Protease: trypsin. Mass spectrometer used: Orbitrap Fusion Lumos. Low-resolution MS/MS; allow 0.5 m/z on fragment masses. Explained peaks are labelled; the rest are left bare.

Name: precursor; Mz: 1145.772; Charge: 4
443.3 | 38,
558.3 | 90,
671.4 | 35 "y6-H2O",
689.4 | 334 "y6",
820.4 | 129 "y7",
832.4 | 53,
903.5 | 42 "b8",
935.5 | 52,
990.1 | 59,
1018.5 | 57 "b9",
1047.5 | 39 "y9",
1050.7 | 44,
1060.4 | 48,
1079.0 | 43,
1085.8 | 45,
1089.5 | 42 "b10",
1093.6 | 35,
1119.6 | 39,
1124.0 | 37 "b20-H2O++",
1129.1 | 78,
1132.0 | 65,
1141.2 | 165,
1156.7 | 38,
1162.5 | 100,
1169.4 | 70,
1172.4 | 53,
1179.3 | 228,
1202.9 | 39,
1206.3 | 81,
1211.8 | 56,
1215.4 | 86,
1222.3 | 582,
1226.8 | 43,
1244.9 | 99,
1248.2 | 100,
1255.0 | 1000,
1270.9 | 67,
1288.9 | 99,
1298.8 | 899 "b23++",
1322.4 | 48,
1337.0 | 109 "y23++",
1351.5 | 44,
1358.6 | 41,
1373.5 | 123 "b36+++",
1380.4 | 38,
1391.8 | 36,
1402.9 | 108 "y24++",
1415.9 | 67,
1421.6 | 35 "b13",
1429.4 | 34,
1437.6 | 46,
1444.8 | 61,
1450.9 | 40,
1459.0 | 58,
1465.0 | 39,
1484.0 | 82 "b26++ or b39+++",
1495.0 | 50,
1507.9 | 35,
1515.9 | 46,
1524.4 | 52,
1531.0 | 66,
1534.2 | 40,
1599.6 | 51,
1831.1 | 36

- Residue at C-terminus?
  Leucine or isoleucine, L/I.

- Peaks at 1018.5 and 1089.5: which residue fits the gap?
  A residue mass of 71.0, that of alanine (A), matches the observed gap of 71.0.

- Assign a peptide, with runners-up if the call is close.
  FEMGDDHADAMNSLELMSNRPSFNRTPLGWIQVMPESEDL
Probability correct: 98%

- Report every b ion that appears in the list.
  b8, b9, b10, b13, b23 and b36.

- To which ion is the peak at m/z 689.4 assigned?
  The peak at m/z 689.4 is y6: the last 6 residues (PESEDL), charge 1+.